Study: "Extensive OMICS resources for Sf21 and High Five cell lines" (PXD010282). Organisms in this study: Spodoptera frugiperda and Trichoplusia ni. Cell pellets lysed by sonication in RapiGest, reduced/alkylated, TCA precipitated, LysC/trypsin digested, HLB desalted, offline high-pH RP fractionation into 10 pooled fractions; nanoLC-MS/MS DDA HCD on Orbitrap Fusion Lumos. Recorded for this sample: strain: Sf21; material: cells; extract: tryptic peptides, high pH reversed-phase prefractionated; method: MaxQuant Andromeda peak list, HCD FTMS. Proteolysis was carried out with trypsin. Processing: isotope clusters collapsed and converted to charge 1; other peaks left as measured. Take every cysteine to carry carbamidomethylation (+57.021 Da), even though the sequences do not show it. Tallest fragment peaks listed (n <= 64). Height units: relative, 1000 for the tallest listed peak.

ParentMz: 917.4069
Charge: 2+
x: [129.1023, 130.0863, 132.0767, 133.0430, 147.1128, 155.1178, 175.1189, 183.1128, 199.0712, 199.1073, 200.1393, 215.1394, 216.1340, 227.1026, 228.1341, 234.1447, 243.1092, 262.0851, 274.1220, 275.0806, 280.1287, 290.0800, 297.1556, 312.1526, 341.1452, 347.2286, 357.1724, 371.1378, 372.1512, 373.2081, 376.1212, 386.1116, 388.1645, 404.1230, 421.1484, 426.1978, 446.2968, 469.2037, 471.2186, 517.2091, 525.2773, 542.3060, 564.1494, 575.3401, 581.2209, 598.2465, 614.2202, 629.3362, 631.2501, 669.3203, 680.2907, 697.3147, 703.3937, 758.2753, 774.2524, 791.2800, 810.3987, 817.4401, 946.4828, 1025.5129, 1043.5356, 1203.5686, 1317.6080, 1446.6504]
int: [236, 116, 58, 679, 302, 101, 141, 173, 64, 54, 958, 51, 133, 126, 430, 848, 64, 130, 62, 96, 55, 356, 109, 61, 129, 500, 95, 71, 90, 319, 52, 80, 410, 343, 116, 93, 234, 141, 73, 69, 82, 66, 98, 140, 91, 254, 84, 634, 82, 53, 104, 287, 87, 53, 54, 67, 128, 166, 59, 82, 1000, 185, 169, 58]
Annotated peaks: y1 at 147.1128; y2 at 234.1447; y3 at 347.2286; y4 at 446.2968; y5 at 575.3401; y6 at 703.3937; y7 at 817.4401; y8 at 946.4828; y9 at 1043.5356; y10 at 1203.5686; y11 at 1317.6080; y12 at 1446.6504; b2 at 228.1341; b3 at 388.1645; b4 at 517.2091; b5 at 631.2501; b6 at 791.2800; y1-H2O at 129.1023; y1-NH3 at 130.0863; y2-H2O at 216.1340; b3-NH3 at 371.1378; b5-NH3 at 614.2202; b6-NH3 at 774.2524; a2 at 200.1393; int(PE-CO) at 199.1073; int(PE) at 227.1026; int(NQ) at 243.1092; int(CE-CO) at 262.0851; int(LC) at 274.1220; int(NC) at 275.0806; int(CE) at 290.0800; int(PEN) at 341.1452; int(ENQ) at 372.1512; int(CEN-H2O) at 386.1116; int(CEN) at 404.1230; int(PENQ) at 469.2037; int(NQEV) at 471.2186; int(CENC) at 564.1494; int(PENQE) at 598.2465; int(PENQEV) at 697.3147; C(cam) immonium at 133.0430
Possible peptides:
1. NLCENCPENQEVISK [0.99]
Molecular formula: C73H120N22O29S2 | Mass error: -2.2 ppm | Intensity explained: 77% | Cleavages seen: 13 of 14